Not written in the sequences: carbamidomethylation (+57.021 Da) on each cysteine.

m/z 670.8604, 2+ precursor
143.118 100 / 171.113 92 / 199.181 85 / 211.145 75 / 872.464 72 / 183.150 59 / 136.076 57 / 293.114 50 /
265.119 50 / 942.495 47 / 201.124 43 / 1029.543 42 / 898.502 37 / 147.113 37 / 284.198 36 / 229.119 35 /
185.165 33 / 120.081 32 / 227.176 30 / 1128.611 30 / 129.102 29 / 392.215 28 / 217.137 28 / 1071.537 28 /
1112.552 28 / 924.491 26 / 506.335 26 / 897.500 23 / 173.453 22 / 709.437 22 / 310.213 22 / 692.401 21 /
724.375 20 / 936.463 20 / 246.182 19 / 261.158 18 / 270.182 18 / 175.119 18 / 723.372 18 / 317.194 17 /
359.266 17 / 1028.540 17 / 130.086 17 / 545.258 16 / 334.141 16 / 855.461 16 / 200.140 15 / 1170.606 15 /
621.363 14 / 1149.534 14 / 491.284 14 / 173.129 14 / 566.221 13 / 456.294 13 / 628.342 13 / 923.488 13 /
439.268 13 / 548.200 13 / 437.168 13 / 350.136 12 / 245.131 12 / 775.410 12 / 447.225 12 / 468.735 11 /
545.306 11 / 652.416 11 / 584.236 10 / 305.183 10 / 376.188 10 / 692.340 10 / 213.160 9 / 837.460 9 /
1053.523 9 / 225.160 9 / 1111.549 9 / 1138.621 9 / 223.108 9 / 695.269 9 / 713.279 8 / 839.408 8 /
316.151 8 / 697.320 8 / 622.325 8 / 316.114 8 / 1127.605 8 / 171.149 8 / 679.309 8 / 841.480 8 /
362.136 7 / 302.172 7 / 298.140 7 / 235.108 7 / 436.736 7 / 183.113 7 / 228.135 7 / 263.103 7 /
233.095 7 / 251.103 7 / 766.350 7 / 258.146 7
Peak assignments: 143.118 is a2, 171.113 is b2, 136.076 is immonium Y, 942.495 is y8, 147.113 is y1, 120.081 is immonium F, 129.102 is y1-H2O, 1071.537 is y9, 924.491 is y8-H2O, 506.335 is y4, 692.401 is y6, 246.182 is y2, 270.182 is b3, 359.266 is y3, 130.086 is y1-NH3, 334.141 is internal-ADF, 855.461 is y7, 1170.606 is y10, 621.363 is y5, 437.168 is internal-SYAD, 350.136 is internal-YAD, 447.225 is internal-ADFL, 376.188 is internal-DFL, 837.460 is y7-H2O, 1053.523 is y9-H2O, 316.151 is internal-VES, 298.140 is internal-VES-H2O
Likeliest peptide: AVVESYADFLVK
Confidence: confident, 99%
Next best: -
Modified residues: none | Bonds covered: 10 of 11 | From protein: Lipid-A-disaccharide synthase (lpxB, D5RAK6) | Organism: Fusobacterium nucleatum | Residues the ladder does not order: A1-V2
Further peaks fit a co-eluting peptide: LLGMSITMVSSAK, charge 2, m/z 669.36; its peaks: 227.176 is b2, 284.198 is b3, 305.183 is y3, 392.215 is y4, 491.284 is y5, 622.325 is y6, 723.372 is y7, 923.488 is y9, 1111.549 is y11

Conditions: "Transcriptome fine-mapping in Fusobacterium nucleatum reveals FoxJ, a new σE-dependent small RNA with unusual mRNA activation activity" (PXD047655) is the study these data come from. The sample derives from Fusobacterium nucleatum subsp. nucleatum ATCC 23726. The sample: strain: ATCC 23726; material: cells; genome: NZ_CP028109.1. The protease here was trypsin. Instrument: Orbitrap Fusion; fragmentation: HCD.